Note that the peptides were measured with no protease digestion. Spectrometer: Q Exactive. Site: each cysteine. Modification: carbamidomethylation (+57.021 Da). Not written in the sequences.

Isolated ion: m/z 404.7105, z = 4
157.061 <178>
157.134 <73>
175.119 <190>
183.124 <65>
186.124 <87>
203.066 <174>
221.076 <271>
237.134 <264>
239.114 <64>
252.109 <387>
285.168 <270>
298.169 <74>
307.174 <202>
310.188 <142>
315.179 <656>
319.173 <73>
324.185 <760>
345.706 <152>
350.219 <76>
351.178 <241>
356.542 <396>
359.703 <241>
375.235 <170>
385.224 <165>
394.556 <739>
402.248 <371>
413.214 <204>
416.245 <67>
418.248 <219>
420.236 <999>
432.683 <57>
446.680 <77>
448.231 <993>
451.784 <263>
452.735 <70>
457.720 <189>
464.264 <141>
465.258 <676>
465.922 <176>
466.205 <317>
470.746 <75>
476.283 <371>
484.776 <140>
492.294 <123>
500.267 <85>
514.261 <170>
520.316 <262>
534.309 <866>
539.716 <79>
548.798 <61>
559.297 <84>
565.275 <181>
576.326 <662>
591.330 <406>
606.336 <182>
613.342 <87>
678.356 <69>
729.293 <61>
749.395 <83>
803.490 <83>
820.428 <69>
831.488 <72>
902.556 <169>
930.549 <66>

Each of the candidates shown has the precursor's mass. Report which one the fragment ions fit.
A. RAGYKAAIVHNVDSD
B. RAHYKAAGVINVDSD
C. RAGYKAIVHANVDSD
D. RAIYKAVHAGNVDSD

Answer: A
Number of matched b and y ions: 14 for A, 6 for B, 10 for C and 6 for D.

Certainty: very high
Identified fragments: 221.076 (y2), 285.168 (b3), 448.231 (b4), 576.326 (b5), 324.185 (b6^2), 359.703 (b7^2), 831.488 (b8), 416.245 (b8^2), 930.549 (b9), 534.309 (b10^2), 356.542 (b10^3), 591.330 (b11^2), 394.556 (b11^3), 465.922 (b13^3), 203.066 (y2-H2O), 559.297 (b5-NH3), 315.179 (b6-H2O^2), 420.236 (a4), 803.490 (a8), 902.556 (a9), 237.134 (internal-VH), 252.109 (internal-HN), 350.219 (internal-IVH), 351.178 (internal-VHN), 464.264 (internal-IVHN), 466.205 (internal-HNVD)